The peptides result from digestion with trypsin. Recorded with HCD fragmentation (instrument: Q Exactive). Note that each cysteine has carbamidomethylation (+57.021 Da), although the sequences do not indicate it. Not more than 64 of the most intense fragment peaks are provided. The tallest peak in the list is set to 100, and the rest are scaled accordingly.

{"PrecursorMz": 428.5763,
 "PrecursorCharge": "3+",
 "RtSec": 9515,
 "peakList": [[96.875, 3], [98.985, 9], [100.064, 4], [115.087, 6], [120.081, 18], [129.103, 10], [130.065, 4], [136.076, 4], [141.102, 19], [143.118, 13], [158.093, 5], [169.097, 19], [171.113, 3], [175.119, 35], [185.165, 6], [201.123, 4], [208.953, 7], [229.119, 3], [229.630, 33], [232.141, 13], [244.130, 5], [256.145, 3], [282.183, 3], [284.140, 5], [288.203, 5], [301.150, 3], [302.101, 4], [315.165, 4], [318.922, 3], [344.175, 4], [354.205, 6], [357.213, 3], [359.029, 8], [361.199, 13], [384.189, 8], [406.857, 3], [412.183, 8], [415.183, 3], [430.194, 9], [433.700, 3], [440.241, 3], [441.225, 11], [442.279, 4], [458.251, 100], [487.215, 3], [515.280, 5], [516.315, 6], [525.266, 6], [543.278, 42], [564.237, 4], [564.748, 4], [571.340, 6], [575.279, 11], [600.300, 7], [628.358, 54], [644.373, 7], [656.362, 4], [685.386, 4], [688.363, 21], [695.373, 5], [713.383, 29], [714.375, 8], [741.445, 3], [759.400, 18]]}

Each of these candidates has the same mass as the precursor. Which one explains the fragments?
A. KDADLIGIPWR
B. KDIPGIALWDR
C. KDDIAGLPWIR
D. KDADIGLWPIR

Answer: A, KDADLIGIPWR. Matching b and y ions: 13 for A, 4 for B, 8 for C and 10 for D.

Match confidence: confident, 99%
Matched peaks: 143.118 internal IG-CO, 158.093 y1-NH3, 171.113 internal IG, 175.119 y1, 201.123 internal DL-CO, 229.119 internal DL, 229.630 y3 2+, 244.130 b2, 256.145 internal PW-CO, 284.140 internal PW, 302.101 internal DAD, 315.165 b3, 344.175 y2-NH3, 361.199 y2, 412.183 b4-H2O, 415.183 internal DADL, 430.194 b4, 440.241 y3-H2O, 441.225 y3-NH3, 458.251 y3, 515.280 a5, 525.266 b5-H2O, 543.278 b5, 571.340 y4, 628.358 y5, 656.362 b6, 685.386 a7, 695.373 b7-H2O, 713.383 b7, 741.445 y6